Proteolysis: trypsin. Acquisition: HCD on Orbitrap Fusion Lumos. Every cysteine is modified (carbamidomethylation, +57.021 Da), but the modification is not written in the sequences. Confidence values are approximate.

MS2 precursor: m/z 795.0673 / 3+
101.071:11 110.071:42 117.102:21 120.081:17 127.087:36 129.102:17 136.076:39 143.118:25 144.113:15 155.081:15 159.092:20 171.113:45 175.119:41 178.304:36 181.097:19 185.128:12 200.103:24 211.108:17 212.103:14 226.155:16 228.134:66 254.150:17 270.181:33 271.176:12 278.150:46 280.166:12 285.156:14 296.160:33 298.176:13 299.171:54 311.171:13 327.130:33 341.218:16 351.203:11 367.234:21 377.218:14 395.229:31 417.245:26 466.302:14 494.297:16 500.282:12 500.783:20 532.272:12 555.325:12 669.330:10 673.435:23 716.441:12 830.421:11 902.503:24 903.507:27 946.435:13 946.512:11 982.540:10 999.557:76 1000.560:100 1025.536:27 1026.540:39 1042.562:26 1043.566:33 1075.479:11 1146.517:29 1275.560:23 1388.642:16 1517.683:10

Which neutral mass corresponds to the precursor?
It is 2382.180 Da, since (m/z − 1.00728) × 3 gives that value.

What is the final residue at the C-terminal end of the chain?
R, that is, arginine.

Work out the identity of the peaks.
175.119: y1; 417.245: y3; 532.272: y4; 669.330: y5; 946.435: y7; 1075.479: y8; 1146.517: y9; 1275.560: y10; 1388.642: y11; 1517.683: y12; 228.134: b2; 299.171: b3; 211.108: b2-NH3; 271.176: a3; 270.181: int. AVV; 341.218: int. AVVA; 101.071: immonium Q; 110.071: immonium H; 136.076: immonium Y

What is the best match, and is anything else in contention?
VQAVVAVAQELEAENYHDIER
Confidence: 99%

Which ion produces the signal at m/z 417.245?
m/z: 417.245 | Ion: y3 | Description: the last 3 residues (IER), charge 1+

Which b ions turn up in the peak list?
b2 and b3.

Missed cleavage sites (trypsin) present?
None were missed.